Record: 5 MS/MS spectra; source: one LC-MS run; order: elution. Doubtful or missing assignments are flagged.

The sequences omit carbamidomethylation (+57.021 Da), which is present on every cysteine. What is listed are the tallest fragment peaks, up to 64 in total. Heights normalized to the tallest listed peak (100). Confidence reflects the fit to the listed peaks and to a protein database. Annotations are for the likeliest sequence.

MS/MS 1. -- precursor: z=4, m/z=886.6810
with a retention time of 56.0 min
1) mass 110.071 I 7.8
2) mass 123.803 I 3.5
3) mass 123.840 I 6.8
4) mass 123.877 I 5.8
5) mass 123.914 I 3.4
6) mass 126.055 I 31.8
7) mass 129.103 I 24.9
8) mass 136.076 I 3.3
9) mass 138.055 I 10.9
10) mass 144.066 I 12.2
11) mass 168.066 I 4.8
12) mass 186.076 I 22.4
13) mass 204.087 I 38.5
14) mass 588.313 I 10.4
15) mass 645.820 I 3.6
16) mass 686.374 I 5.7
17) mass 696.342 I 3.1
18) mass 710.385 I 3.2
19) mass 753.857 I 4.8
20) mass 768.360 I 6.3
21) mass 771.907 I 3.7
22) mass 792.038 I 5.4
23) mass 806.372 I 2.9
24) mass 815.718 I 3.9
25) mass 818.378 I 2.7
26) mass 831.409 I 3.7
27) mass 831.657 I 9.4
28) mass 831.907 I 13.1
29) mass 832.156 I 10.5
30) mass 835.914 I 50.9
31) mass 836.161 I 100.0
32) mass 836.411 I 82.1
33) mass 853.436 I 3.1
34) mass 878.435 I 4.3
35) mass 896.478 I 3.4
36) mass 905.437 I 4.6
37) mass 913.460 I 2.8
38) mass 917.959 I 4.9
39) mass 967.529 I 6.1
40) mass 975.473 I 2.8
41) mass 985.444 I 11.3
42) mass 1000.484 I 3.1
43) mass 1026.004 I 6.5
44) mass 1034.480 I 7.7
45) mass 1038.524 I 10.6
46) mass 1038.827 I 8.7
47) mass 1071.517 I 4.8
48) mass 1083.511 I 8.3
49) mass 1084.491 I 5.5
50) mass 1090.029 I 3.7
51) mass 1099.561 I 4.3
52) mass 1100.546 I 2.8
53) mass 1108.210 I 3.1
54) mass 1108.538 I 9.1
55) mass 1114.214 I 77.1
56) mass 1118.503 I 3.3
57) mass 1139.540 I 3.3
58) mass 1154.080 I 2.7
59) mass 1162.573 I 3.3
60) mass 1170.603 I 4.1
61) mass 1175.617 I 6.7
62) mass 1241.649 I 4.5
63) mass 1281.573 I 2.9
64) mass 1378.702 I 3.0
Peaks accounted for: {"110.071": "imm H", "136.076": "imm Y", "138.055": "HexNAc fragment", "144.066": "HexNAc fragment", "168.066": "HexNAc-2H2O", "186.076": "HexNAc-H2O", "204.087": "HexNAc", "588.313": "y11²⁺", "645.820": "b11²⁺", "686.374": "y13²⁺", "696.342": "b12²⁺", "710.385": "y6", "753.857": "b13²⁺", "768.360": "b20³⁺", "771.907": "y15²⁺", "792.038": "b21³⁺", "806.372": "b7", "815.718": "b22³⁺", "818.378": "b14²⁺", "835.914": "Y0⁴⁺", "836.161": "Y0⁴⁺ 13C", "836.411": "Y0⁴⁺ 13C2", "853.436": "y16²⁺", "896.478": "y8", "905.437": "b8", "917.959": "y17²⁺", "967.529": "y9", "975.473": "y18²⁺", "985.444": "b17²⁺", "1026.004": "y19²⁺", "1034.480": "b9", "1071.517": "y29³⁺", "1083.511": "b19²⁺", "1090.029": "y20²⁺", "1114.214": "Y0³⁺", "1154.080": "y21²⁺", "1162.573": "b10", "1175.617": "y11"}
Candidates: {"KVDEYGNVEKQTDEYGNPVHAASVTYVATR with O-linked sugar of composition HexNAc1 (+203.079 Da); the site is not settled": "90%"}

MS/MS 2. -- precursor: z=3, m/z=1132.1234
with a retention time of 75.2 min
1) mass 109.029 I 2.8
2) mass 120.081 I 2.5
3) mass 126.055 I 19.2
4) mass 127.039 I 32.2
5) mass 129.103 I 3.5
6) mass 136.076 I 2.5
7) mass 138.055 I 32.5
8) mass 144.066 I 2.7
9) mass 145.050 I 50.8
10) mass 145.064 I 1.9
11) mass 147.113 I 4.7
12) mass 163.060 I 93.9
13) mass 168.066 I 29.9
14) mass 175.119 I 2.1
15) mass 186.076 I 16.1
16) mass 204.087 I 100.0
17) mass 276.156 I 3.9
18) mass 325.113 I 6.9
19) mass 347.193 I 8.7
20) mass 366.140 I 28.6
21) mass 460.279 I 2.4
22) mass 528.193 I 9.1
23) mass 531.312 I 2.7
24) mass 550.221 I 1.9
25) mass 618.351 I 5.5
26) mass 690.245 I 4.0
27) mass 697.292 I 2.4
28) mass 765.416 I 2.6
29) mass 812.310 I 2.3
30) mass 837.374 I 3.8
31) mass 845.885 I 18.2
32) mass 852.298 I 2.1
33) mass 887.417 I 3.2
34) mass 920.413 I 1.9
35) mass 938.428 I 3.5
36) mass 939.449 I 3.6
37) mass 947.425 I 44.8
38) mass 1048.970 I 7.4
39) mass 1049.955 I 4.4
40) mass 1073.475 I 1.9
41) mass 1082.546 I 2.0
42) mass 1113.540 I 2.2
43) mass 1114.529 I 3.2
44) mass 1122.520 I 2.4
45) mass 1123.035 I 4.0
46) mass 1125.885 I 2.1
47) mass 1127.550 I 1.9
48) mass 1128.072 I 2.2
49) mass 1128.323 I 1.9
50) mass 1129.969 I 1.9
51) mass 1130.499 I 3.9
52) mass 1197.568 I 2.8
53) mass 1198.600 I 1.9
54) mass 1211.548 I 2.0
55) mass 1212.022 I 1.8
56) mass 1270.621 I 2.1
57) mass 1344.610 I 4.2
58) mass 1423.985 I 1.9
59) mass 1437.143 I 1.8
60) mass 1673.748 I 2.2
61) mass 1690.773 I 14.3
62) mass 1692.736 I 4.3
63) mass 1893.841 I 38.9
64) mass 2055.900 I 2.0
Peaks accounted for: {"120.081": "imm F", "129.103": "y1-H2O", "138.055": "HexNAc fragment", "144.066": "HexNAc fragment", "147.113": "y1", "168.066": "HexNAc-2H2O", "186.076": "HexNAc-H2O", "204.087": "HexNAc", "276.156": "y2", "347.193": "y3", "366.140": "HexHexNAc", "460.279": "y4", "528.193": "Hex2HexNAc", "531.312": "y5", "550.221": "b5", "618.351": "y6", "697.292": "b6", "765.416": "y7", "812.310": "b7", "845.885": "Y0²⁺", "947.425": "Y1²⁺", "1048.970": "Y2²⁺", "1690.773": "Y0", "1893.841": "Y1"}
Candidates: {"FSGEEFDN[+1702.5813]FSALAEK at M+1": "90%"}
Modifications: an N-glycan of composition HexNAc2Hex8 on N8

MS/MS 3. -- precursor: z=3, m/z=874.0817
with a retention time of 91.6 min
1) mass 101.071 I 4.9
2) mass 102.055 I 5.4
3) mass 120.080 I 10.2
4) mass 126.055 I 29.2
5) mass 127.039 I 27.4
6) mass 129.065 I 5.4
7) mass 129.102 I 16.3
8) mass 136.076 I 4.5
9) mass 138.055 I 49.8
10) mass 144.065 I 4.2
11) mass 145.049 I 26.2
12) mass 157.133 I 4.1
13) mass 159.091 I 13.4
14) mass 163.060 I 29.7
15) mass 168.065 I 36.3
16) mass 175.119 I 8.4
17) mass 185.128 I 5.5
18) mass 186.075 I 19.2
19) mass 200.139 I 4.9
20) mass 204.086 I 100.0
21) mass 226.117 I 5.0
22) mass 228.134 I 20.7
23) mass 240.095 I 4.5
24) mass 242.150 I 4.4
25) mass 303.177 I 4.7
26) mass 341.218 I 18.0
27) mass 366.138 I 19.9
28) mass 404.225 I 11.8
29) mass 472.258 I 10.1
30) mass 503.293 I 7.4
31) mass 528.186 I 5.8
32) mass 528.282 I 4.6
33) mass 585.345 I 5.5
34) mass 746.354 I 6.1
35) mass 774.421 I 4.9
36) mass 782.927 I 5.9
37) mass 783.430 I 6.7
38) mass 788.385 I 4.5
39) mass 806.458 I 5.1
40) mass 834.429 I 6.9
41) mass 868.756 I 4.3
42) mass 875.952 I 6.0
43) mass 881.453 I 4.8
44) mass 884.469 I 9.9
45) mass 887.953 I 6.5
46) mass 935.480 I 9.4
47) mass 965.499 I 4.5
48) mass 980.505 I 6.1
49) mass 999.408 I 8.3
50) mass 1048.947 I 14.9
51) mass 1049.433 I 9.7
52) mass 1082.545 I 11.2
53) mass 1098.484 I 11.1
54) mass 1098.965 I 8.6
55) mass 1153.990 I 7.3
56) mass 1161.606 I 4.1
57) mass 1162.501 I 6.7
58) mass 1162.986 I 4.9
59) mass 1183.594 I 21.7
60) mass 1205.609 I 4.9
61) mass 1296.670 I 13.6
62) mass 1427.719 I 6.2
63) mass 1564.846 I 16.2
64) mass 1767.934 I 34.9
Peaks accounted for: {"101.071": "imm Q", "120.080": "imm F", "138.055": "HexNAc fragment", "144.065": "HexNAc fragment", "168.065": "HexNAc-2H2O", "175.119": "y1", "186.075": "HexNAc-H2O", "200.139": "a2", "204.086": "HexNAc", "228.134": "b2", "303.177": "y2", "341.218": "b3", "366.138": "HexHexNAc", "404.225": "y3", "472.258": "b4", "528.186": "Hex2HexNAc", "585.345": "b5", "782.927": "Y0²⁺", "783.430": "Y0²⁺ 13C", "884.469": "Y1²⁺", "1564.846": "Y0", "1767.934": "Y1"}
Candidates: {"LNLMLTFTN[+1054.3700]ITQR at M+1": "90%"}
Modifications: an N-glycan of composition HexNAc2Hex4 on N9

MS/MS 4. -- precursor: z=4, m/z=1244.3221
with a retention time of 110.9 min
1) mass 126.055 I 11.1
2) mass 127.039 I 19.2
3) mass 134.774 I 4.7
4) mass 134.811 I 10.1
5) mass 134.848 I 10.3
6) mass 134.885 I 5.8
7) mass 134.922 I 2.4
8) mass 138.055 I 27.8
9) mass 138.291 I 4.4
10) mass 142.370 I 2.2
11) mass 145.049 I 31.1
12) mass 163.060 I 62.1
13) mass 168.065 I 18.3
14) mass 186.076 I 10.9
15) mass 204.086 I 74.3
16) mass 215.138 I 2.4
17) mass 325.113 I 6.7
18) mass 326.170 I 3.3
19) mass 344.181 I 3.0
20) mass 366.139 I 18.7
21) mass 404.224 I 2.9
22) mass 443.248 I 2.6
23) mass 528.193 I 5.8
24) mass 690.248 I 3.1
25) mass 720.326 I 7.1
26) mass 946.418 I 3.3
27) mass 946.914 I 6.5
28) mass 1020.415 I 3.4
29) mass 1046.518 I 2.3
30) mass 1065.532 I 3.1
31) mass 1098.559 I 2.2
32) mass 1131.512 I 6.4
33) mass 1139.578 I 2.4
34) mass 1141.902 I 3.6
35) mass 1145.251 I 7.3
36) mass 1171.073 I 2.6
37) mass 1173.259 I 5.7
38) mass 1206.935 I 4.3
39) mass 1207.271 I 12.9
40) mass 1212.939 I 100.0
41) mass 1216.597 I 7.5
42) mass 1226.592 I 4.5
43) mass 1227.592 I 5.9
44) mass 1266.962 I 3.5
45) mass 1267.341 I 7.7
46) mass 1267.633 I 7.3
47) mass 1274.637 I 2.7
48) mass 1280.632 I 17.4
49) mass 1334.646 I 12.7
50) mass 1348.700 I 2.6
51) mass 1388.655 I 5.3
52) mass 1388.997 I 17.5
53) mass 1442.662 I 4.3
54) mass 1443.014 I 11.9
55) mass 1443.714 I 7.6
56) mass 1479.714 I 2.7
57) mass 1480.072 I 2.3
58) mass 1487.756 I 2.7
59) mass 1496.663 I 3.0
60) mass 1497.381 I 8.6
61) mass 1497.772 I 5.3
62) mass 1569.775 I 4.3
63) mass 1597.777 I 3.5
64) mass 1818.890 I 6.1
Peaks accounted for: no ion series assigned
Candidates: no reliable match

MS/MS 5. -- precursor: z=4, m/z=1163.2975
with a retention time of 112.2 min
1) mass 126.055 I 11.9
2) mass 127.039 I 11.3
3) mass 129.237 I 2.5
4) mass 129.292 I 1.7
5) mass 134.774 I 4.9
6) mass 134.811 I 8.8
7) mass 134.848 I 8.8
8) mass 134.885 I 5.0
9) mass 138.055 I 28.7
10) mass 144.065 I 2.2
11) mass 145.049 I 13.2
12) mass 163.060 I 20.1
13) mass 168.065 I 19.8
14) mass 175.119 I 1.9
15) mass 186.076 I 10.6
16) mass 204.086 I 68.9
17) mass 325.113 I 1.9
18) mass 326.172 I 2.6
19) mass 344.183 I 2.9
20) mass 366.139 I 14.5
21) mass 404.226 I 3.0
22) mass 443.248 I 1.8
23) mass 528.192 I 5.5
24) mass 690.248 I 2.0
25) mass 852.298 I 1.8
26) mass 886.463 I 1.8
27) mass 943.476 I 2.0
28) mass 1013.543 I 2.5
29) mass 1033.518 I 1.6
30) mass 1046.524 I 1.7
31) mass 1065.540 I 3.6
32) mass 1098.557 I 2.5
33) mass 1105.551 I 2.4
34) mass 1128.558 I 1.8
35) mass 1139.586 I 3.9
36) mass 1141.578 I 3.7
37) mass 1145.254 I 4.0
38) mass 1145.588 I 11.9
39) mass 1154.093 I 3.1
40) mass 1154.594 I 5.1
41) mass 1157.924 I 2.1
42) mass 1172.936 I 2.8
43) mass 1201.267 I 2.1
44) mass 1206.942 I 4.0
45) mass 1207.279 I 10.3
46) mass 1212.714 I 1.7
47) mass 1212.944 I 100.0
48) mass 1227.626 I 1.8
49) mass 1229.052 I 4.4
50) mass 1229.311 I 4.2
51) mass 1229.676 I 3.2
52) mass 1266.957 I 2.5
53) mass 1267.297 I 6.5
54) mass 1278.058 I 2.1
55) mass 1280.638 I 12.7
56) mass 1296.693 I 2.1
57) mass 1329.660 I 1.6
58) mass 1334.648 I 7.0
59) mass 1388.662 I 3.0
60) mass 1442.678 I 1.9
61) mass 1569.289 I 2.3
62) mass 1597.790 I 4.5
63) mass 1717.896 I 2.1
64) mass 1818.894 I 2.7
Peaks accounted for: {"138.055": "HexNAc fragment", "144.065": "HexNAc fragment", "168.065": "HexNAc-2H2O", "175.119": "y1", "186.076": "HexNAc-H2O", "204.086": "HexNAc", "326.172": "b3-H2O", "344.183": "b3", "366.139": "HexHexNAc", "404.226": "y3", "443.248": "b4", "528.192": "Hex2HexNAc", "1105.551": "b19²⁺", "1145.254": "Y0³⁺", "1145.588": "Y0³⁺ 13C", "1212.944": "Y1³⁺", "1227.626": "b21²⁺", "1280.638": "Y2³⁺", "1334.648": "Y3³⁺", "1388.662": "Y4³⁺", "1442.678": "Y5³⁺", "1818.894": "Y1²⁺"}
Candidates: {"LTEVGPDDDEKSWLQRLNLMLTFTN[+1216.4229]ITQR": "90%"}
Modifications: an N-glycan of composition HexNAc2Hex5 on N25
Error: +0.7 ppm

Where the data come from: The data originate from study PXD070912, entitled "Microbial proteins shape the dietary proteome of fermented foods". Experimental condition: material: tempeh; extract: SDS lysate, S-Trap tryptic peptides. Digestion of the proteins employed trypsin. Note that the data were acquired on Orbitrap Exploris 480 with HCD fragmentation.